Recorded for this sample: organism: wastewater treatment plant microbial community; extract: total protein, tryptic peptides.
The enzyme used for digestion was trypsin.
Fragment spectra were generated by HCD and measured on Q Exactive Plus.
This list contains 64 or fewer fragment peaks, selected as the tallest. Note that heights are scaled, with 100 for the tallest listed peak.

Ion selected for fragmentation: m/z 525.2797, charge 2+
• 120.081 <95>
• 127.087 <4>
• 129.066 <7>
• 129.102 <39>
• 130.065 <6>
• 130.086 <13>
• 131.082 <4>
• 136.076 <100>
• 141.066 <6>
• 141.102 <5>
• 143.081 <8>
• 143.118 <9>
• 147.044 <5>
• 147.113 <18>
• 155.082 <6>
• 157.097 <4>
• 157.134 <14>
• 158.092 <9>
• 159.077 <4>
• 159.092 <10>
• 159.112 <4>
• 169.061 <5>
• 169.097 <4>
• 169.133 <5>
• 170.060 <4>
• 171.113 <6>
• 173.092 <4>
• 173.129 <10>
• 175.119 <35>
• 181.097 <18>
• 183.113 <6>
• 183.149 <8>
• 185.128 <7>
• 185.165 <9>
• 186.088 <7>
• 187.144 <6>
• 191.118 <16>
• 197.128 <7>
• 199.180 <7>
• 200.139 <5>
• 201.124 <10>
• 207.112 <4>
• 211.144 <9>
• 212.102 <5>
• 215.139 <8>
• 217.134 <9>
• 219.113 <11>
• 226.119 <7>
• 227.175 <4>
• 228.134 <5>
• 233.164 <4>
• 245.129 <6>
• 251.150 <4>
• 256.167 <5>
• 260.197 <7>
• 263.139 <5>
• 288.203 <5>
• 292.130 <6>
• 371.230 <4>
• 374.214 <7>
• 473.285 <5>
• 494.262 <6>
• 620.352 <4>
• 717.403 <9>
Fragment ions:
120.081 immonium F
158.092 y1-NH3
175.119 y1
191.118 a2
219.113 b2
228.134 int VAG
374.214 y4
473.285 y5
620.352 y6
717.403 y7
Best candidate: FANPFVAGAR 99%
Mods: none; Chemical formula: C49H72N14O12; Theoretical neutral mass: 1048.5454 Da; Bonds covered: 6 of 9; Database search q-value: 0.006; Order taken from the database: F1-A2, A7-A9